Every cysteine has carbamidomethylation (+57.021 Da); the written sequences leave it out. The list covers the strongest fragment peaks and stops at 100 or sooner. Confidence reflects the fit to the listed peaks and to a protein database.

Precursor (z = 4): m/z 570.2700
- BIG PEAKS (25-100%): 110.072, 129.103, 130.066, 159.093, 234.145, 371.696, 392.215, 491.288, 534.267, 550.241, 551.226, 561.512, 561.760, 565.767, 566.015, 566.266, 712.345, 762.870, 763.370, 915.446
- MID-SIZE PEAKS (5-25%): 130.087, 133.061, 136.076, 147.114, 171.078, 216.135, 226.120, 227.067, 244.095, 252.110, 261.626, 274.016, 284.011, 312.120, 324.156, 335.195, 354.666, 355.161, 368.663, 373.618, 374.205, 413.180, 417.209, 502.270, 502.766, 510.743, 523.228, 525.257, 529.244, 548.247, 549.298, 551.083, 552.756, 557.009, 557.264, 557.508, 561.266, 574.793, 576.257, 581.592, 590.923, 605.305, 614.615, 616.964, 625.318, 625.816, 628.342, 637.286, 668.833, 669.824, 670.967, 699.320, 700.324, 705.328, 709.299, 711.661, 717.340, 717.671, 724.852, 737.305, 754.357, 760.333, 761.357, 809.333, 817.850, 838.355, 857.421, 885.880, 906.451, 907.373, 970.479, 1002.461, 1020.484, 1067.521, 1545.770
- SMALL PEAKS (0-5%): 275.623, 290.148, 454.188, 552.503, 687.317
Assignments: 147.114: y(1)+ +K, 234.145: y(2)+ +S, 335.195: y(3)+ +T, 392.215: y(4)+ +G, 491.288: y(5)+ +V, 628.342: y(6)+ +H, 371.696: y(7)++ +N, 857.421: y(8)+ +D, 1020.484: y(9)+ +Y, 510.743: y(9)++, 574.793: y(10)++ +K, 625.318: y(11)++ +T, 417.209: y(11)+++, 668.833: y(12)++ +S, 712.345: y(13)++ +S, 762.870: y(14)++ +T, 717.340: y(19)+++, 129.103: y(1)-H2O+, 130.087: y(1)-NH3+, 216.135: y(2)-H2O+, 159.093: y(3)-H2O++, 374.205: y(4)-H2O+, 1002.461: y(9)-H2O+, 754.357: y(14)-NH3++, 915.446: y(16)-H2O++, 413.180: b(4)-H2O+, 550.241: b(5)-H2O+, 551.226: b(5)-NH3+, 275.623: b(5)-H2O++, 737.305: b(6)-NH3+, 368.663: b(6)-H2O++, 838.355: b(7)-NH3+, 760.333: b(13)-NH3++, 885.880: b(15)-NH3++, 565.767: prec-H2O++++, 566.015: prec-NH3++++, 252.110: internal-NH, 110.072: Imm-H, 136.076: Imm-Y, 566.266: prec-NH3++++ isotope, 717.671: y(19)+++ isotope, 763.370: y(14)++ isotope
Sequence: QSTNHWTSSTKYDNHVGTSK, probability 99%
Molecular formula: C96H144N30O35
Error: +4.3 ppm
Source protein: Cingulin (CGN, Q9P2M7)
Organism: Homo sapiens
Stretches of unproven order: S2-W6

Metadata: The origin of the sample is Homo sapiens. Proteolytic enzyme: trypsin. Spectra were acquired by HCD fragmentation.